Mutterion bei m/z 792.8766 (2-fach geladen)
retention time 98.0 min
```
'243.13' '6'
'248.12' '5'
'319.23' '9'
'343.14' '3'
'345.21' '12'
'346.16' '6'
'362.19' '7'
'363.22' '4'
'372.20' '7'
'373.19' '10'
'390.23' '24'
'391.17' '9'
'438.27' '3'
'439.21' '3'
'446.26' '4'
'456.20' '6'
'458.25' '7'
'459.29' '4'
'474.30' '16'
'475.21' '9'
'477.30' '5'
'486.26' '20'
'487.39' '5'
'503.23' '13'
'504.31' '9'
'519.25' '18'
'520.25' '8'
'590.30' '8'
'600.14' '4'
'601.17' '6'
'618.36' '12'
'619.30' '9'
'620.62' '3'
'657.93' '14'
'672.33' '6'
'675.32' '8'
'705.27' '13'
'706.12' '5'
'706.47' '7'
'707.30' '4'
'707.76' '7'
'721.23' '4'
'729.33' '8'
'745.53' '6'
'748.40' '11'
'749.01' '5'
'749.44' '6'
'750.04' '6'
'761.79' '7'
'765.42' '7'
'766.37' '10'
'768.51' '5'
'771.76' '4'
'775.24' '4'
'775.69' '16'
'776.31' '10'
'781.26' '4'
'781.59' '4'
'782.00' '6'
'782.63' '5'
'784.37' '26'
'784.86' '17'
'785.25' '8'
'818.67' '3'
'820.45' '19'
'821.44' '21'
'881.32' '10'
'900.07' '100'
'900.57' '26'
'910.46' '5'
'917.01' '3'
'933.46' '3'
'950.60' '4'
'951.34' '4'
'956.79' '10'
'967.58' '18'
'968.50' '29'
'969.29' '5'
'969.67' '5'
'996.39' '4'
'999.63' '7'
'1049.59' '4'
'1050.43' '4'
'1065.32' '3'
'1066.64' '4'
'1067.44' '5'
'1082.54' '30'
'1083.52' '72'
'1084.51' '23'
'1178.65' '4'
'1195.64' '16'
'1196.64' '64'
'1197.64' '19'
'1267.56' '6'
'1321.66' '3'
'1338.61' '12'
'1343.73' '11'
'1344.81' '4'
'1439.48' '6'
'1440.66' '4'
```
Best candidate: GNAFLDFDSVEAATK (confident, 99%)
Modified residues: none | Precursor error: -5.1 ppm | Intensity explained: 25% | Backbone bonds with an ion: 8 of 14 | Protein: RRM domain-containing protein (AB1Y20_020853, A0AB34JYM3) | Precursor neutral mass: 1583.739 Da
Peak assignments: b3 243.13, y2 248.12, y3 319.23, a4 362.19, b4-NH3 373.19, b4 or y4 390.23, b5-NH3 486.26, b5-NH3 isotope 487.39, b5 503.23, y5 519.25, y5 isotope 520.25, a6 590.30, b6 or y6 618.36, b7-NH3 748.40, b7 765.42, prec-NH3++ 784.86, y8 820.45, y9 967.58, b10-NH3 1049.59, b10 1066.64, y10 1082.54, y11 1195.64

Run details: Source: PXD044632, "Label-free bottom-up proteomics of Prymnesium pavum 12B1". Source species: Prymnesium parvum. Sample conditions: strain: 12B1; material: lyophilized cell pellet; extract: tryptic peptides (urea/SDS lysate). For digestion, trypsin was used. For these measurements the instrument was Orbitrap Fusion and fragmentation was done by CID. Fragment tolerance: 0.5 m/z.